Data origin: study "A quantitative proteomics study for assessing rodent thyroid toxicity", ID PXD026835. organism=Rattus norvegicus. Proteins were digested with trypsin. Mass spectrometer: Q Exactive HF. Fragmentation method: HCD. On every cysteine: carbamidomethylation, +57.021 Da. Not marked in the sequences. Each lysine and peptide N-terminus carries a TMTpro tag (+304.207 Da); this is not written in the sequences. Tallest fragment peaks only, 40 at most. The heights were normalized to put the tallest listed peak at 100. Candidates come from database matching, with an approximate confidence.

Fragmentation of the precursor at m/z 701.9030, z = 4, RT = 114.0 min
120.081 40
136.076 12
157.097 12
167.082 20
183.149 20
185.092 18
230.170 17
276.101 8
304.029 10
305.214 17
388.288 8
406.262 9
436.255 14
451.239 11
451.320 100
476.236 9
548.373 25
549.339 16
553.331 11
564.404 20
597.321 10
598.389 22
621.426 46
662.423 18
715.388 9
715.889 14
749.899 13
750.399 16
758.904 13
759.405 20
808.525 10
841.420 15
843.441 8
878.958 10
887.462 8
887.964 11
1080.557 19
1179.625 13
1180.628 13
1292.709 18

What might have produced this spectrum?
MLISSEDVLHSWAIPSLGLK, 99%

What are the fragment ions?
157.097 internal PS-CO
167.082 internal PS-H2O
185.092 internal PS
305.214 whole tag
436.255 b1
451.320 y1
549.339 b2
564.404 y2
621.426 y3
662.423 b3
715.388 b10^2
715.889 b10^2 M+1
749.899 b11-H2O^2
750.399 b11-H2O^2 M+1
758.904 b11^2
759.405 b11^2 M+1
887.462 b13^2
887.964 b13^2 M+1
1080.557 b7
1179.625 b8
1180.628 b8 M+1
1292.709 b9

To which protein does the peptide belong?
Cytochrome c oxidase subunit 2 (Mt-co2, Q5UAJ6), residues 152 to 171.

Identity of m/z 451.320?
m/z 451.320 is y1: the last residue (K), charge 1+.

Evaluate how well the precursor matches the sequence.
Against the calculated m/z of 701.9024, the error is +0.9 ppm.